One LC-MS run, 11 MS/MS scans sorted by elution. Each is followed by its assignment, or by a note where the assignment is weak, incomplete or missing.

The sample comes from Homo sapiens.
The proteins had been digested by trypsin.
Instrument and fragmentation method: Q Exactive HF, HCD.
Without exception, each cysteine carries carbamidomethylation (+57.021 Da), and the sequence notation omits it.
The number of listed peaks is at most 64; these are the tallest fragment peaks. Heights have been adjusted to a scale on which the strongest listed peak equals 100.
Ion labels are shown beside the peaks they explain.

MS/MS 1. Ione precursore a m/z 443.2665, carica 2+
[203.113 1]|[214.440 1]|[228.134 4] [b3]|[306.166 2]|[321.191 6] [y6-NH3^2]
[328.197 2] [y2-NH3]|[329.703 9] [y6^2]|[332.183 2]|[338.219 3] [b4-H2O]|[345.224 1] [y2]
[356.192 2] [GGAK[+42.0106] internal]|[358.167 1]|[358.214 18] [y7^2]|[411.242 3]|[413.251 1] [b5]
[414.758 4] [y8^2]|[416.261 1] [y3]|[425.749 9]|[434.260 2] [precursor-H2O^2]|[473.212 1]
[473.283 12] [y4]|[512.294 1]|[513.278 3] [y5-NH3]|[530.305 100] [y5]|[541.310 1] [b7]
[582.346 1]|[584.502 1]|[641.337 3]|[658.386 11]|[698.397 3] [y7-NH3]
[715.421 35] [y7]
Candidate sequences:
  GLGKGGAK[+42.0106]R - near certain
Share of listed intensity explained: 84%

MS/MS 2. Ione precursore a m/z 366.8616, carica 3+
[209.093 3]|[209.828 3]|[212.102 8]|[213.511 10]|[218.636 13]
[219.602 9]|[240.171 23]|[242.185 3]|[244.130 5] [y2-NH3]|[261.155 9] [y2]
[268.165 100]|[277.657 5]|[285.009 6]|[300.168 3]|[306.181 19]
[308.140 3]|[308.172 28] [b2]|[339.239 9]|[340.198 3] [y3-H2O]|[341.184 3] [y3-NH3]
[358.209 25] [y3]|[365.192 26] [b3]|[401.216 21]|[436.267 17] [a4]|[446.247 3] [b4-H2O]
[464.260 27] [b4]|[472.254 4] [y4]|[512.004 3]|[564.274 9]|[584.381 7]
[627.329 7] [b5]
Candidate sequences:
  K[+42.0106]HGVYNPNK - near certain
Share of listed intensity explained: 38%

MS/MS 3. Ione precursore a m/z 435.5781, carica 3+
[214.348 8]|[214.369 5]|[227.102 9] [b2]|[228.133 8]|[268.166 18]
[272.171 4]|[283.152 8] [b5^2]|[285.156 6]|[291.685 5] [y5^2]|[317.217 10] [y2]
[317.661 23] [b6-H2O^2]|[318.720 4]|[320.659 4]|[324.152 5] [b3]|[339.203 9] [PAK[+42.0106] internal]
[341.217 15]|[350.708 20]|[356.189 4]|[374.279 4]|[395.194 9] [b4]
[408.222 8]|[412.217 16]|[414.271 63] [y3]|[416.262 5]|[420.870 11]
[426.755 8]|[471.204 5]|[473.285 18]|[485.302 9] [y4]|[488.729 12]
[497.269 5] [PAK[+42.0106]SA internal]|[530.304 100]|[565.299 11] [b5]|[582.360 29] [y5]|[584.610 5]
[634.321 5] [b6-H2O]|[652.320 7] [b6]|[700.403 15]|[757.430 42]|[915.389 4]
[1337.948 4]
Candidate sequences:
  PEPAK[+42.0106]SAPAPK[+42.0106]K - very likely
Share of listed intensity explained: 37%

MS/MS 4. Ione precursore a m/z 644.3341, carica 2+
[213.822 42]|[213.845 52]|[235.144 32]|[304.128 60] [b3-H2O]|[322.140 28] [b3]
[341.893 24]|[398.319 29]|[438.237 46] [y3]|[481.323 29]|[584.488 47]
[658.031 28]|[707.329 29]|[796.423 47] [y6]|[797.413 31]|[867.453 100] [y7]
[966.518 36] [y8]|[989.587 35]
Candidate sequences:
  ASYVASTK[+42.0106]YQK - very likely
Share of listed intensity explained: 46%

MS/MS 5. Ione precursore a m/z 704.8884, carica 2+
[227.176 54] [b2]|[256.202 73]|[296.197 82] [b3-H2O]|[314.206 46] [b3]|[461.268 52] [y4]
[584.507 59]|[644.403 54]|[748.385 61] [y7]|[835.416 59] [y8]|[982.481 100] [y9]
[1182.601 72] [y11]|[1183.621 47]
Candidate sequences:
  IISIFSGTEK[+42.0106]GSK - near certain
Share of listed intensity explained: 69%

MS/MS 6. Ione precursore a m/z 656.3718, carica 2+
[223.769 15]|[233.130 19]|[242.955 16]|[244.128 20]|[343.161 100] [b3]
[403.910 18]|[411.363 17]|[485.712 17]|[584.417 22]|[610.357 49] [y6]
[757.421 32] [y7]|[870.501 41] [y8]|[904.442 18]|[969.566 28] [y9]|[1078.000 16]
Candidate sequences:
  DGK[+42.0106]VIFPAPTPK - very likely
Share of listed intensity explained: 58%

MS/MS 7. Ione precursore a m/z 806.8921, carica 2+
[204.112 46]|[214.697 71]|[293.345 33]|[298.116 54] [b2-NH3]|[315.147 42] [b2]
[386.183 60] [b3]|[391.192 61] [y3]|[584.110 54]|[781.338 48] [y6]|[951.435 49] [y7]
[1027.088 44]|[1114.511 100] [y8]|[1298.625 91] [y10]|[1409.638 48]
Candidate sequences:
  WQAIYK[+42.0106]QFDTDR - near certain
Share of listed intensity explained: 63%

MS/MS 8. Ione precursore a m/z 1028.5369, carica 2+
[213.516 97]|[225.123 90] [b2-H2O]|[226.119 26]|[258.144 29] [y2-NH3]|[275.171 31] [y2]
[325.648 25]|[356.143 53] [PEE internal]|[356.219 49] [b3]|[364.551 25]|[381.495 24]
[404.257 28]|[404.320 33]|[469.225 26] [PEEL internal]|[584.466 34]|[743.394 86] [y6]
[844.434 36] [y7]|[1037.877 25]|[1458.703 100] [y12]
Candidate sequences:
  [+42.0106]-SLLNKPK[+42.0106]SEMTPEELQK - very likely
Share of listed intensity explained: 61%

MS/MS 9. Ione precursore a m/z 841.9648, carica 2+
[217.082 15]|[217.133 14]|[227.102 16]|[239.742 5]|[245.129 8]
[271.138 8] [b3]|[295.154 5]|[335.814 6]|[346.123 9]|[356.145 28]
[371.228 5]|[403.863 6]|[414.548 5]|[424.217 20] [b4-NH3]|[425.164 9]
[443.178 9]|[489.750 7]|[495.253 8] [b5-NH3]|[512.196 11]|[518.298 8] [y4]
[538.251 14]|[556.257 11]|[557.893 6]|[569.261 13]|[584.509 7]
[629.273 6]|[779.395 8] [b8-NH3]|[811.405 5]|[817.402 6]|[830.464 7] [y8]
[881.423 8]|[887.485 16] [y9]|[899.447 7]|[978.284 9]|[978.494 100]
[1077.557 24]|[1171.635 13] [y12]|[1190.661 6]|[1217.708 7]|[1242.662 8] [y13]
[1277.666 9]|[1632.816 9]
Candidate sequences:
  VNGK[+42.0106]AGNLGGGVVTIER - very likely
Share of listed intensity explained: 19%

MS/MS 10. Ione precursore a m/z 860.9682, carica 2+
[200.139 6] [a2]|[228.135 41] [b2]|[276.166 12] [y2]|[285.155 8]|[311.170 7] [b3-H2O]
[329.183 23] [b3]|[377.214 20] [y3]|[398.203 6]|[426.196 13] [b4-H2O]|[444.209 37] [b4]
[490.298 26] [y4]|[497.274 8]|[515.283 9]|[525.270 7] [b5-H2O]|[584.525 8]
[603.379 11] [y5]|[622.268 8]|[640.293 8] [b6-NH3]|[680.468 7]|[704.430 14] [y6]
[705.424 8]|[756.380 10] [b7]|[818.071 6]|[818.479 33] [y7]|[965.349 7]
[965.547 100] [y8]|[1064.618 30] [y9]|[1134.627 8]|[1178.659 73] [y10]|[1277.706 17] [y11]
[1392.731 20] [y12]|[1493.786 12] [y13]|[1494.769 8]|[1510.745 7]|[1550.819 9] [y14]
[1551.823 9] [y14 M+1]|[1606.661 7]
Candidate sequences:
  K[+42.0106]GTDVNVFNTILTTR - near certain
Share of listed intensity explained: 84%

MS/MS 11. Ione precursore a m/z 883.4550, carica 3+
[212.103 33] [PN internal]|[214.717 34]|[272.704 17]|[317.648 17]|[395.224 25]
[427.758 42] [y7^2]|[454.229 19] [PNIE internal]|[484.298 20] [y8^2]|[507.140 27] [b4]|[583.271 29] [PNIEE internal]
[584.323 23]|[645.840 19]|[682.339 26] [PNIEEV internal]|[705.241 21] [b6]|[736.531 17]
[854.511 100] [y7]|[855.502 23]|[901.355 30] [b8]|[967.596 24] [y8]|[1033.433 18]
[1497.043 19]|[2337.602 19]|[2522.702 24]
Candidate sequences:
  DM[+15.9949]EDPTPVPNIEEVVLPK[+42.0106]NVNLK - toss-up